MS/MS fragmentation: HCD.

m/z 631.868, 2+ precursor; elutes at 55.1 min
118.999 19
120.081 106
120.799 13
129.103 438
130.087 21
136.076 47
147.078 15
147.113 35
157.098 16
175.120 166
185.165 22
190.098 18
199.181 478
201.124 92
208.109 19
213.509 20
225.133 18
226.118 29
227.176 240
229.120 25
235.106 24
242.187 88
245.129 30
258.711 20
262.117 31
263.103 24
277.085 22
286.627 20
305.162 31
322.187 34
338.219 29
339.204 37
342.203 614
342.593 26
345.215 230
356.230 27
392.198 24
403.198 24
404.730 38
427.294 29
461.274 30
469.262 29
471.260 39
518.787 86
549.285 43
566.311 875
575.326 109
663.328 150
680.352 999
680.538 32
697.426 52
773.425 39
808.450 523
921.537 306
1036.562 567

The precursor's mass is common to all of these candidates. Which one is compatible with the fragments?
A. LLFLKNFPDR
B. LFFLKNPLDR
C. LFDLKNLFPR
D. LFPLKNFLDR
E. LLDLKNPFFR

It's E: LLDLKNPFFR. How many b and y ions does each candidate match? 5 for A, 2 for B, 2 for C, 2 for D and 15 for E.

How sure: 99%
Interpreted peaks:
m/z 120.081: imm F
m/z 175.120: y1
m/z 199.181: a2
m/z 201.124: internal LD-CO
m/z 227.176: b2
m/z 229.120: internal LD
m/z 242.187: internal LK
m/z 245.129: internal PF
m/z 305.162: y2-NH3
m/z 322.187: y2
m/z 342.203: b3
m/z 356.230: internal LKN
m/z 392.198: internal PFF
m/z 404.730: y6++
m/z 461.274: y7++
m/z 469.262: y3
m/z 471.260: internal DLKN
m/z 518.787: y8++
m/z 549.285: y4-NH3
m/z 566.311: y4
m/z 575.326: y9++
m/z 663.328: y5-NH3
m/z 680.352: y5
m/z 697.426: b6
m/z 808.450: y6
m/z 921.537: y7
m/z 1036.562: y8